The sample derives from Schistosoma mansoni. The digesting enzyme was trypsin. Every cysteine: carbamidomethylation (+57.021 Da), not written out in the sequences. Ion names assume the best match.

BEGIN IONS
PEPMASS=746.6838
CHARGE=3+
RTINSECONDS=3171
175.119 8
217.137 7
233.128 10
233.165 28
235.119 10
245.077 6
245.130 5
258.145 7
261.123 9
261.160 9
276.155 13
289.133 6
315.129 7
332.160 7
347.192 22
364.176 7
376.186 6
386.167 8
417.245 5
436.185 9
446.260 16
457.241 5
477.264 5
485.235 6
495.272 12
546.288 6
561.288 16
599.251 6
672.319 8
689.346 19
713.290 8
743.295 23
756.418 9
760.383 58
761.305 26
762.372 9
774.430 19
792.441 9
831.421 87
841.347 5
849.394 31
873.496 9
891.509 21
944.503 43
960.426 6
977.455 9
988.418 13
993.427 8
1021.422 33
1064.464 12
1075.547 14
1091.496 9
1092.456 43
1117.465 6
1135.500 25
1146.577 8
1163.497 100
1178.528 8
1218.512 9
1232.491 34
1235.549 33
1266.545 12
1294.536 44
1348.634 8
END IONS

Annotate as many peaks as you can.
* 217.137 = int. ML-CO
* 233.128 = int. PY-CO
* 245.077 = int. DE
* 245.130 = int. ML
* 258.145 = y(2)-H2O
* 261.123 = int. PY
* 276.155 = y(2)
* 315.129 = int. AQD
* 332.160 = int. PYA
* 347.192 = y(3)
* 386.167 = int. AAQD
* 446.260 = y(4)
* 561.288 = y(5)
* 672.319 = y(6)-NH3
* 689.346 = y(6)
* 743.295 = b(7)-H2O
* 760.383 = y(7)
* 761.305 = b(7)
* 831.421 = y(8)
* 944.503 = y(9)
* 993.427 = a(9)
* 1021.422 = b(9)
* 1064.464 = a(10)
* 1075.547 = y(10)
* 1092.456 = b(10)
* 1135.500 = a(11)
* 1146.577 = y(11)
* 1163.497 = b(11)
* 1266.545 = a(12)
* 1294.536 = b(12)

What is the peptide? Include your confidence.
ADRDESSPYAAMLAAQDVAEK
P(correct): 99%
Probable second peptide in the scan: HPFIPVTVIGSNQSSEELER (3+, m/z 747.05): y(1) 175.119, b(2) 235.119, y(3) 417.245, b(4) 495.272, y(4) 546.288, b(7) 792.441, y(7) 849.394, b(8) 891.509, y(8) 977.455, y(9) 1091.496, y(10) 1178.528, y(11) 1235.549, y(12) 1348.634